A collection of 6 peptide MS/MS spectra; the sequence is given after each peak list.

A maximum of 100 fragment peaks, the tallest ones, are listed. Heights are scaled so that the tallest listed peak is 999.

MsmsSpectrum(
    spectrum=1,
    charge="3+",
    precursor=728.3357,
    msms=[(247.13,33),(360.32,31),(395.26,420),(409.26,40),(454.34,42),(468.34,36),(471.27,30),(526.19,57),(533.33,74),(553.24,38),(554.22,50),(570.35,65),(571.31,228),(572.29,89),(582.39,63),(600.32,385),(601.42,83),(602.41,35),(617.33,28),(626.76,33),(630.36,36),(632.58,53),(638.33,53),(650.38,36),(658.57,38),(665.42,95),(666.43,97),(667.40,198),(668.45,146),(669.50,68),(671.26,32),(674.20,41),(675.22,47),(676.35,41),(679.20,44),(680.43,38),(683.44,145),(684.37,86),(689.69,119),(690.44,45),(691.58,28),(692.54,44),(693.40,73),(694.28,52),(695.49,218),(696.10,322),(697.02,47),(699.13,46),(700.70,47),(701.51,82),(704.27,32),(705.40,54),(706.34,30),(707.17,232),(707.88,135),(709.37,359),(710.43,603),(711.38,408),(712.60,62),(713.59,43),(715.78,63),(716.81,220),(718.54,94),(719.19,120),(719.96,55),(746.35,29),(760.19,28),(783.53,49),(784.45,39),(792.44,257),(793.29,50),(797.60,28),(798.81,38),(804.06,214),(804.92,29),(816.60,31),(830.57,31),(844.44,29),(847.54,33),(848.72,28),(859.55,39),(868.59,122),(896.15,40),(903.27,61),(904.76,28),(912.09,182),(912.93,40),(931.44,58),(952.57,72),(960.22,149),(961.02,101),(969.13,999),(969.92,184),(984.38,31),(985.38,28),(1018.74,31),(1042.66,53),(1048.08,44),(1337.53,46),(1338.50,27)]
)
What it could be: {"VM(ox)NSEGEMTEKSEDPKIDK": "secure, 99%"}
Peak labels: 247.13 -> b2; 582.39 -> y5-H2O; 600.32 -> y5; 601.42 -> y5 M+1; 695.49 -> y18^3+; 710.43 -> y12^2+; 792.44 -> b14^2+; 804.06 -> y14^2+; 844.44 -> y7; 868.59 -> y15^2+; 912.09 -> y16^2+; 931.44 -> y8; 960.22 -> y17-H2O^2+; 969.13 -> y17^2+

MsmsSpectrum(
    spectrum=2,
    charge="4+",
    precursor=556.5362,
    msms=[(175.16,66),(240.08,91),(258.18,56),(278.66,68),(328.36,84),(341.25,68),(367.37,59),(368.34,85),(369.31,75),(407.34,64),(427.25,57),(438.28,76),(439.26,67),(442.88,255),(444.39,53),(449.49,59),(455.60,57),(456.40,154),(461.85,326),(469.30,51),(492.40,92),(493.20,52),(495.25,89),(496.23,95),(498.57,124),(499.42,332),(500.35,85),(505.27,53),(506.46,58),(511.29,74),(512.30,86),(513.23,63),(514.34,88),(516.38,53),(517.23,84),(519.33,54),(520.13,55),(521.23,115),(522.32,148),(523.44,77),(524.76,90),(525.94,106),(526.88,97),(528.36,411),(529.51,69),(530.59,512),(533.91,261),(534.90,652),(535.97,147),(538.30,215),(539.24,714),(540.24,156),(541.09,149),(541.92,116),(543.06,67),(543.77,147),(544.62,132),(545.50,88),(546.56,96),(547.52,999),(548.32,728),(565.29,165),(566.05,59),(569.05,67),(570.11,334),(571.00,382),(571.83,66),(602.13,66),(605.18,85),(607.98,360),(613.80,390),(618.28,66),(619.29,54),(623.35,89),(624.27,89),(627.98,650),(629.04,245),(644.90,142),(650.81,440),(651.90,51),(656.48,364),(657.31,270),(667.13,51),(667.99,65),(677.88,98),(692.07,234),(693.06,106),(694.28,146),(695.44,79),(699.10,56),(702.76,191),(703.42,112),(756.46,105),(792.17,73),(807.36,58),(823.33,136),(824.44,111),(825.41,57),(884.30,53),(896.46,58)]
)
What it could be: {"QQQQQAEKDAALAQERPQR": "secure, 99%"}
Peak labels: 175.16 -> y1; 240.08 -> b2-NH3; 442.88 -> y7^2+; 461.85 -> y12^3+; 495.25 -> b4-H2O; 496.23 -> b4-NH3; 499.42 -> y8^2+; 528.36 -> y14^3+; 533.91 -> b9-H2O^2+; 534.90 -> y9^2+; 538.30 -> y4-H2O; 613.80 -> b11^2+ or y16^3+; 623.35 -> b5-H2O; 624.27 -> b5-NH3; 627.98 -> y11^2+; 656.48 -> y17^3+; 692.07 -> y12^2+; 694.28 -> b6-H2O; 695.44 -> b6-H2O M+1; 756.46 -> y13^2+; 823.33 -> b7-H2O

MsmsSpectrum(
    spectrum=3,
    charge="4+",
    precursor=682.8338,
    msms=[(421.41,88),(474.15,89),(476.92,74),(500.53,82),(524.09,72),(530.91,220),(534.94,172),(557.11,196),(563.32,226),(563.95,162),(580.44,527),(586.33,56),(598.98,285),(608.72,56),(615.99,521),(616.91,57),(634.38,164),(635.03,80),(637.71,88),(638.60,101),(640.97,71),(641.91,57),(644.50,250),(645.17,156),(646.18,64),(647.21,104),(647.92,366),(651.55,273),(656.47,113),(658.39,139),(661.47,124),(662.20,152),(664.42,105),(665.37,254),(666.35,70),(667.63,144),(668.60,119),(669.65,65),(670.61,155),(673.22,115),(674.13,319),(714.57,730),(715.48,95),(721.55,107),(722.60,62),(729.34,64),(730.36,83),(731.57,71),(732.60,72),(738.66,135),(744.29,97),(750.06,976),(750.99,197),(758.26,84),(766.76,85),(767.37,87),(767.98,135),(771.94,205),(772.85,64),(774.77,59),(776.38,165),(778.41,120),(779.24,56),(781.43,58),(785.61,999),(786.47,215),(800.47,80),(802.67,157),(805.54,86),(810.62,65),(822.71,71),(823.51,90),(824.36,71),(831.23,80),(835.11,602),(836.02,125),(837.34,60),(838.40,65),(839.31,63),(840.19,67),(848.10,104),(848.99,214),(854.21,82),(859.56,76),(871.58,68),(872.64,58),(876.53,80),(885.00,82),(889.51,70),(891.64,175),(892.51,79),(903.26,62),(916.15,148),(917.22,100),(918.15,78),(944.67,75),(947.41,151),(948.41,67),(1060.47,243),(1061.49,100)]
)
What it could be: {"LADEDGQFALVAAC(cam)AAGGIGHGMIVER": "secure, 99%"}
Peak labels: 580.44 -> b11^2+; 615.99 -> b12^2+; 634.38 -> y13^2+; 647.21 -> y5; 651.55 -> b13^2+; 714.57 -> y14^2+; 729.34 -> b7; 750.06 -> y15^2+; 785.61 -> y16^2+; 802.67 -> b16^2+; 835.11 -> y17^2+; 891.64 -> y18^2+; 916.15 -> b19^2+; 947.41 -> b9; 948.41 -> b9 M+1; 1060.47 -> b10; 1061.49 -> b10 M+1

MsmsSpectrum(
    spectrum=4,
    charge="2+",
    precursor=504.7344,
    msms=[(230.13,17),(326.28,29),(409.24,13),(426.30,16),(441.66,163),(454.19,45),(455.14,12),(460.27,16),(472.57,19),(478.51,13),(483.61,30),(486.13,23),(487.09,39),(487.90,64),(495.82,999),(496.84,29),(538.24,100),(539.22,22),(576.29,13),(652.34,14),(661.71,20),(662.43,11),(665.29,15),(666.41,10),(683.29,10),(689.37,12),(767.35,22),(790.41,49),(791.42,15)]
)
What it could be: {"AM(ox)TLDDAAGK": "probable, 90%"}
Peak labels: 495.82 -> precursor-H2O^2+; 790.41 -> y8; 791.42 -> y8 M+1

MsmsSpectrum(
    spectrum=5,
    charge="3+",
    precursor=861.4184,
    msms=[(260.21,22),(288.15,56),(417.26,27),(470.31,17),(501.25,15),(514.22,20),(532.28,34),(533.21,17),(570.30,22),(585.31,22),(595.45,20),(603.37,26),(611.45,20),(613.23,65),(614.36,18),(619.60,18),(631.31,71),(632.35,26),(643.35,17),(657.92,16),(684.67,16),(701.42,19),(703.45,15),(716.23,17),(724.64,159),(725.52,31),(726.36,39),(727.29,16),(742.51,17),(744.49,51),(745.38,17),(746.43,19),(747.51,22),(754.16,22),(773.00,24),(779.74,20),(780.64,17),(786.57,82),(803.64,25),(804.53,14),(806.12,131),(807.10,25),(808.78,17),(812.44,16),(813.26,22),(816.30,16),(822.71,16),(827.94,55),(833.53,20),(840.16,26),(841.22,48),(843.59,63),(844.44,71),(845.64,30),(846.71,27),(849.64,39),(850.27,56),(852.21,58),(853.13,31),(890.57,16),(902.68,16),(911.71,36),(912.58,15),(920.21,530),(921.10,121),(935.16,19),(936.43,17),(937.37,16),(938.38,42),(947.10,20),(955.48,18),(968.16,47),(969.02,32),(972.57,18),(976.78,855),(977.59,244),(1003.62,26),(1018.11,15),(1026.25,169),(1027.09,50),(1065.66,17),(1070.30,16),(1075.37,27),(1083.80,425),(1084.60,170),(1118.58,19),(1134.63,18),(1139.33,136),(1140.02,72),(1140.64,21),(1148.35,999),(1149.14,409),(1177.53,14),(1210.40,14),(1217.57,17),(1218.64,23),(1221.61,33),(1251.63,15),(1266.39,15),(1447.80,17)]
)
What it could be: {"TWEDVLNNYPLFEQQEATKEK": "secure, 99%"}
Peak labels: 260.21 -> a2; 288.15 -> b2; 514.22 -> b4-H2O; 532.28 -> b4; 613.23 -> b5-H2O; 614.36 -> b5-H2O M+1; 631.31 -> b5; 632.35 -> b5 M+1; 724.64 -> y12^2+; 726.36 -> b6-H2O; 727.29 -> b6-H2O M+1; 744.49 -> b6; 745.38 -> b6 M+1; 806.12 -> y13^2+; 833.53 -> y7; 920.21 -> y15^2+; 976.78 -> y16^2+; 1026.25 -> y17^2+; 1083.80 -> y18^2+; 1139.33 -> y19-H2O^2+; 1148.35 -> y19^2+; 1218.64 -> b20^2+

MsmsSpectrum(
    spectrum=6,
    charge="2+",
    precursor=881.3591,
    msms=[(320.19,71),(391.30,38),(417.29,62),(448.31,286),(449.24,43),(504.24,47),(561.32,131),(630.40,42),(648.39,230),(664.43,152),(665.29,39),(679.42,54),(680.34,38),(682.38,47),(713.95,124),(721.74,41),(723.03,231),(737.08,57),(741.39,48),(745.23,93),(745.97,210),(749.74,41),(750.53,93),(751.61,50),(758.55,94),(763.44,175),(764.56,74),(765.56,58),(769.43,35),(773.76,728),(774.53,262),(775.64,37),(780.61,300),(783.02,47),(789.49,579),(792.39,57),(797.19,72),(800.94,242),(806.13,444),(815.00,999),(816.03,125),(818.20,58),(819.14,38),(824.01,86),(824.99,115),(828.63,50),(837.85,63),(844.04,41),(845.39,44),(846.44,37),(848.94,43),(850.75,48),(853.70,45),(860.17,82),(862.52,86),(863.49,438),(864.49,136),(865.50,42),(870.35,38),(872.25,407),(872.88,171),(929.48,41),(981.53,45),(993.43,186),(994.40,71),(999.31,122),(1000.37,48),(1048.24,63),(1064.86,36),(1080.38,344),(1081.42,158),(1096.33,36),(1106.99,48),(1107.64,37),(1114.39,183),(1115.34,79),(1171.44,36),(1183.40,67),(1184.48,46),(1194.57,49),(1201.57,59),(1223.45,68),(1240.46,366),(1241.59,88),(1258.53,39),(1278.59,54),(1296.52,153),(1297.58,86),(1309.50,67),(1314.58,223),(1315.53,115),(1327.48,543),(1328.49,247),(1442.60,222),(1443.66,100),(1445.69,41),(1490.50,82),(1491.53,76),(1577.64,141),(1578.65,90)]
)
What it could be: {"IASYSC(cam)SDDDSLKGED": "secure, 99%"}
Peak labels: 320.19 -> y3; 417.29 -> b4-H2O; 448.31 -> y4; 449.24 -> y4 M+1; 504.24 -> b5-H2O; 561.32 -> y5; 630.40 -> y6-H2O; 648.39 -> y6; 664.43 -> y12^2+ or b6-H2O; 682.38 -> b6; 741.39 -> a7; 745.97 -> y13^2+; 750.53 -> b14^2+; 763.44 -> y7; 764.56 -> y7 M+1; 769.43 -> b7; 789.49 -> y14^2+; 815.00 -> b15^2+; 824.99 -> y15^2+; 872.25 -> precursor-H2O^2+; 993.43 -> y9; 994.40 -> y9 M+1; 999.31 -> b9; 1000.37 -> b9 M+1; 1080.38 -> y10; 1081.42 -> y10 M+1; 1096.33 -> b10-H2O; 1114.39 -> b10; 1115.34 -> b10 M+1; 1183.40 -> b11-H2O; 1184.48 -> b11-H2O M+1; 1201.57 -> b11; 1223.45 -> y11-NH3; 1240.46 -> y11; 1241.59 -> y11 M+1; 1296.52 -> b12-H2O; 1297.58 -> b12-H2O M+1; 1309.50 -> y12-H2O; 1314.58 -> b12; 1315.53 -> b12 M+1; 1327.48 -> y12; 1328.49 -> y12 M+1; 1442.60 -> b13; 1443.66 -> b13 M+1; 1490.50 -> y13; 1491.53 -> y13 M+1; 1577.64 -> y14; 1578.65 -> y14 M+1

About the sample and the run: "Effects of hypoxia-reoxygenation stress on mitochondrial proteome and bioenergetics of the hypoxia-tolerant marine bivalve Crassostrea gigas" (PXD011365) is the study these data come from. The material is from Magallana gigas. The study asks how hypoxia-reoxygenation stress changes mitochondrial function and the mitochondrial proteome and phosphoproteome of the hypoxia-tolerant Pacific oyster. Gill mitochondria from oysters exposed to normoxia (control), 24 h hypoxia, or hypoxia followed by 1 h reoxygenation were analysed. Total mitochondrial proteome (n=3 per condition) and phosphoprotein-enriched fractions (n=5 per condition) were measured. Digestion protease: trypsin. Fragment m/z values are accurate only to about 0.5.